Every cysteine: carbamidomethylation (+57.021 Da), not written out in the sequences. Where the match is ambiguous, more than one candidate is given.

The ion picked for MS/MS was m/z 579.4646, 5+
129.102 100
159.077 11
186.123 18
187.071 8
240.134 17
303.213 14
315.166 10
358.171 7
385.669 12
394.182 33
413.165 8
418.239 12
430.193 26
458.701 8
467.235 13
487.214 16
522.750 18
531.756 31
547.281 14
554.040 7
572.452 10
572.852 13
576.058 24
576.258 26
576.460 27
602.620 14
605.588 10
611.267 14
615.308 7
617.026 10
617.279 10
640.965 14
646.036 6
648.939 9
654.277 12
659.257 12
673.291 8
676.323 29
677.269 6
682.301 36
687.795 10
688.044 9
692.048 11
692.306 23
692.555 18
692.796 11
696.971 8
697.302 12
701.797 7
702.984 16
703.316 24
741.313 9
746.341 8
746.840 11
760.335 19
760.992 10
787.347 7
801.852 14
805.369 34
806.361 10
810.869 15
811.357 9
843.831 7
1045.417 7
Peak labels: y2 at 303.213 | y3 at 418.239 | y4 at 547.281 | y5 at 676.323 | y6 at 805.369 | y7^2 at 467.235 | y8^2 at 531.756 | y11^2 at 682.301 | y12^2 at 746.341 | y13^2 at 810.869 | y15^3 at 602.620 | y16^3 at 640.965 | y18^3 at 702.984 | y20^3 at 760.335 | b2 at 186.123 | b3 at 315.166 | b4 at 430.193 | b5 at 487.214 | b6 at 615.308 | b8^2 at 394.182 | b18^3 at 611.267 | b19^3 at 654.277 | y1-H2O at 129.102 | y8-H2O^2 at 522.750 | y11-H2O^2 at 673.291 | b4-NH3 at 413.165 | b8-NH3^2 at 385.669 | b14-H2O^2 at 692.796 | p-NH3^5 at 576.058 | int. GE-CO at 159.077 | int. GE at 187.071 | int. DGKG at 358.171 | p-NH3^5 iso1 at 576.258 | p-NH3^5 iso2 at 576.460 | y18^3 iso1 at 703.316 | y12^2 iso1 at 746.840
Putative IDs: {"KGEDGKGN[Deamidated]GEDGKEKGEDEKEEEDRK": 0.99}
Modified residues: deamidation on N8 | Formula: C114H185N35O53 | Monoisotopic mass: 2892.2857 Da | Share of listed intensity explained: 71% | Backbone bonds with an ion: 18 of 25 | From protein: High mobility group nucleosome-binding domain-containing protein 5 (HMGN5, P82970) | Position in protein: 178-203 | Precursor neutral mass: 2892.287 Da

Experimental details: Source species: Homo sapiens. Experimental condition: clinical group: histologically normal; time: adult; material: ovary; extract: basic reversed-phase peptide fractionation; method: basic reversed-phase fractionation, LTQ Orbitrap Elite; fraction: 04. Enzymatic digestion was performed using trypsin. MS/MS fragmentation: HCD.